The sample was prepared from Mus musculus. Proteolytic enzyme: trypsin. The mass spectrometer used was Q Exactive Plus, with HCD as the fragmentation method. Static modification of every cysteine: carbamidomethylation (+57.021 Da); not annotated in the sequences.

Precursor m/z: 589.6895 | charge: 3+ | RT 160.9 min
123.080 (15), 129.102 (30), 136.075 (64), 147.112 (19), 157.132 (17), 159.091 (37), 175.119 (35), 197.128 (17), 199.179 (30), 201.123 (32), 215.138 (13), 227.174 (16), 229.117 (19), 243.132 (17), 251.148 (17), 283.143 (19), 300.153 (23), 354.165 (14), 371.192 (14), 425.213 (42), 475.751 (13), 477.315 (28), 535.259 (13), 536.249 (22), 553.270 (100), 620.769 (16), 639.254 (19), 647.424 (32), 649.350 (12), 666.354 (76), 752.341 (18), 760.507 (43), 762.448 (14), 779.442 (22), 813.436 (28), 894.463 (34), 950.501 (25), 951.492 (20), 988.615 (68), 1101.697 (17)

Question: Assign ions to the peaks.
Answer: 175.119 is y1 +R, 425.213 is y3 +SY, 553.270 is y4 +Q, 666.354 is y5 +L, 779.442 is y6 +I, 894.463 is y7 +D, 227.174 is b2 +LL, 477.315 is b4 +LH, 647.424 is b6 +IG, 760.507 is b7 +I, 988.615 is b9 +ID, 1101.697 is b10 +I, 535.259 is y4-H2O, 536.249 is y4-NH3, 199.179 is a2, 201.123 is ID-CO internal, 229.117 is ID internal, 251.148 is LH internal, 136.075 is imm(Y)

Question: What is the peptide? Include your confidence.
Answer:
  LLLHIGIIDILQSYR (prob. 99%)

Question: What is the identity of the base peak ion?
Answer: The ion y4 accounts for m/z 553.270: the last 4 residues (QSYR), charge 1+.

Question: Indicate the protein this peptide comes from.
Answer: Phosphatidylinositol 4-phosphate 5-kinase type-1 gamma (Pip5k1c, O70161), residues 390 to 404.